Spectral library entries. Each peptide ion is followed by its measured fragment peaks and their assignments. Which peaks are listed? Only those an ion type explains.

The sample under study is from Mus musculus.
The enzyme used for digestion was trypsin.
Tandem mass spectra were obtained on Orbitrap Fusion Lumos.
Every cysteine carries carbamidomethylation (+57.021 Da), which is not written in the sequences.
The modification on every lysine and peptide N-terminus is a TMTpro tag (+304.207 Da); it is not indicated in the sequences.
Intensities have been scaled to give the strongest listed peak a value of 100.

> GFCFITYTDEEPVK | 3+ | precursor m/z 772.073
120.081, 50 (immonium F) / 136.076, 47 (immonium Y) / 169.135, 18 (int PV-CO) / 197.129, 11 (int PV) / 217.084, 13 (int TD) / 237.126, 11 (int TY-CO) /
265.120, 9 (int TY) / 305.216, 14 (intact tag) / 346.128, 9 (int TDE) / 362.237, 8 (b1) / 451.321, 100 (y1) / 509.305, 19 (b2) /
550.394, 19 (y2) / 647.445, 73 (y3) / 669.335, 58 (b3) / 788.407, 18 (a4) / 816.410, 65 (b4) / 929.494, 16 (b5) /
1012.533, 18 (b6-H2O)
ID confidence: almost certain, 99%

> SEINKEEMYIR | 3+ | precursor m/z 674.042
136.076, 30 (immonium Y) / 158.094, 20 (y1-NH3) / 175.120, 100 (y1) / 271.178, 13 (y2-NH3) / 305.217, 43 (intact tag) / 392.250, 18 (b1) /
521.292, 37 (b2) / 582.304, 49 (y4) / 590.867, 18 (b5 2+) / 634.377, 18 (b3) / 655.394, 16 (b6 2+) / 711.351, 44 (y5) /
719.913, 39 (b7 2+) / 748.422, 15 (b4) / 785.429, 28 (b8 2+) / 840.397, 27 (y6) / 866.974, 10 (b9 2+)
ID confidence: almost certain, 99%

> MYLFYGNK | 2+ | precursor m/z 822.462
120.082, 4 (immonium F) / 136.076, 9 (immonium Y) / 277.156, 7 (int YL) / 305.216, 55 (intact tag) / 408.261, 33 (a1) / 424.225, 4 (int YLF) /
436.257, 91 (b1) / 451.321, 36 (y1) / 565.360, 16 (y2) / 571.325, 23 (a2) / 599.320, 100 (b2) / 622.387, 46 (y3) /
684.412, 20 (a3) / 712.405, 88 (b3) / 785.447, 41 (y4) / 859.471, 59 (b4) / 932.520, 22 (y5) / 994.540, 9 (a5) /
1022.543, 15 (b5) / 1045.603, 11 (y6) / 1193.593, 6 (b7) / 1208.675, 6 (y7)
ID confidence: almost certain, 99%

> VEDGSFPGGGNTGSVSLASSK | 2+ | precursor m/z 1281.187
305.216, 77 (intact tag) / 376.293, 53 (a1) / 404.281, 97 (b1) / 451.323, 49 (y1) / 533.328, 43 (b2) / 538.360, 40 (y2) /
625.387, 98 (y3) / 648.358, 100 (b3) / 696.421, 54 (y4) / 792.410, 93 (b5) / 896.541, 63 (y6) / 911.485, 58 (a6) /
921.473, 47 (b6-H2O) / 939.484, 54 (b6) / 2010.985, 44 (y19-H2O)
ID confidence: highly likely, 90%

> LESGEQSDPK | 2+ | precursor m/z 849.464
305.216, 14 (intact tag) / 390.306, 10 (a1) / 418.302, 14 (b1) / 451.324, 9 (y1) / 547.345, 12 (b2) / 548.375, 100 (y2) /
634.369, 8 (b3) / 820.441, 13 (b5) / 948.501, 11 (b6) / 1007.542, 5 (y6) / 1035.543, 5 (b7) / 1150.561, 36 (b8) /
1151.587, 12 (y8)
ID confidence: almost certain, 99%